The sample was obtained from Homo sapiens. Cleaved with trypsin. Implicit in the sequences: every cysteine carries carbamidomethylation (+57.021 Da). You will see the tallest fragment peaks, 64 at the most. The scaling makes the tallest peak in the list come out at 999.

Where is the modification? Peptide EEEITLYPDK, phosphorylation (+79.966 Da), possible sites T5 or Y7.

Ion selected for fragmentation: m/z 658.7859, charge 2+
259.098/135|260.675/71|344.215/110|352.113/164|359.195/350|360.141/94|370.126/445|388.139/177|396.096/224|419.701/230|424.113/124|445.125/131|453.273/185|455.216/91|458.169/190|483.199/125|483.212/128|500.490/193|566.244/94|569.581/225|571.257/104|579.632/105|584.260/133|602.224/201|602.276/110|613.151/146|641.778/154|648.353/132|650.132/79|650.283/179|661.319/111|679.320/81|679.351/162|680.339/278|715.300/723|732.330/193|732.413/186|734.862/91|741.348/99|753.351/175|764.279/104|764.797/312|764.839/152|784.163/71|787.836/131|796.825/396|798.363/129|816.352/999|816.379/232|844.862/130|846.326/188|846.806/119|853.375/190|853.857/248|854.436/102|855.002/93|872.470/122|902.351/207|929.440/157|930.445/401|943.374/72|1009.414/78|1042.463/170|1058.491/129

When tested against y4+ at 602.224, b5+ at 602.276 and y5+ at 715.300, the placement at Y7 holds and the placement at T5 does not. The modification is assigned to Y7: EEEITLY[Phospho]PDK.

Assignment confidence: very strong, 99%
Fragment assignments:
* 259.098 = b2+
* 359.195 = y3+
* 360.141 = a3+
* 370.126 = b3-H2O+
* 388.139 = b3+
* 458.169 = int. TLY[Phospho]
* 483.212 = b4-H2O+
* 571.257 = int. ITLY[Phospho]
* 584.260 = b5-H2O+
* 602.224 = y4+
* 602.276 = b5+
* 650.283 = precursor-NH3++
* 715.300 = y5+
* 798.363 = y6-H2O+
* 816.352 = y6+
* 929.440 = y7+
* 1058.491 = y8+